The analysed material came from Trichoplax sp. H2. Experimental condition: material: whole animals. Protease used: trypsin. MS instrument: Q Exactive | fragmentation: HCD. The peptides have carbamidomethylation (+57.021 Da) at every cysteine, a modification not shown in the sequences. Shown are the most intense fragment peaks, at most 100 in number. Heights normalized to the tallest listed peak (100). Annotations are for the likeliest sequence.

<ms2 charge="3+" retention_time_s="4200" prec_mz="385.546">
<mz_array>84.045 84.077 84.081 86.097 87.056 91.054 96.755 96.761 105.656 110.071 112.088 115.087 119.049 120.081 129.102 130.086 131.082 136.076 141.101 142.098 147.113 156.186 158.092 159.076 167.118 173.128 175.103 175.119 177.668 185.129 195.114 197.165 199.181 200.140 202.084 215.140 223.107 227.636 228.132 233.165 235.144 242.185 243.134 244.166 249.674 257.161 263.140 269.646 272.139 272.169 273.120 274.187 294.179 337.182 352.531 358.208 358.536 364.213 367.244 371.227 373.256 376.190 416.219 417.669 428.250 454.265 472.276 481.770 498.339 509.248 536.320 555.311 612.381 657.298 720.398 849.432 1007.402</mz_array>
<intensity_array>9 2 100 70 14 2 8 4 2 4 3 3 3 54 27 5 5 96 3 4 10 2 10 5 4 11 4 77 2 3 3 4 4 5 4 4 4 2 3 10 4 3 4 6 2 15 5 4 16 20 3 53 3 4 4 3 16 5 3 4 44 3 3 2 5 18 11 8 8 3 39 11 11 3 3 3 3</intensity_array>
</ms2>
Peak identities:
175.119,y1
274.187,y2
373.256,y3
536.320,y4
242.185,b2
371.227,b3
472.276,b4
158.092,y1-NH3
257.161,y2-NH3
720.398,y6-CH4SO
454.265,b4-H2O
227.636,b4-H2O++
228.132,b4-NH3++
555.311,b5-CH4SO
364.213,parent-CH4SO+++
215.140,internal LE-CO
235.144,internal YV-CO
243.134,internal LE
263.140,internal YV
84.045,immonium E-H2O
84.081,immonium K-NH3
86.097,immonium L/I
112.088,immonium R-NH3
136.076,immonium Y
Hits:
- KLETM[Oxidation]YVVR (confident, 99%)
PTMs: oxidation on M5
Molecular formula: C51H87N13O15S
Monoisotopic mass: 1153.6165 Da
Bond coverage: 7 of 8
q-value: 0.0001
Precursor neutral mass: 1153.616 Da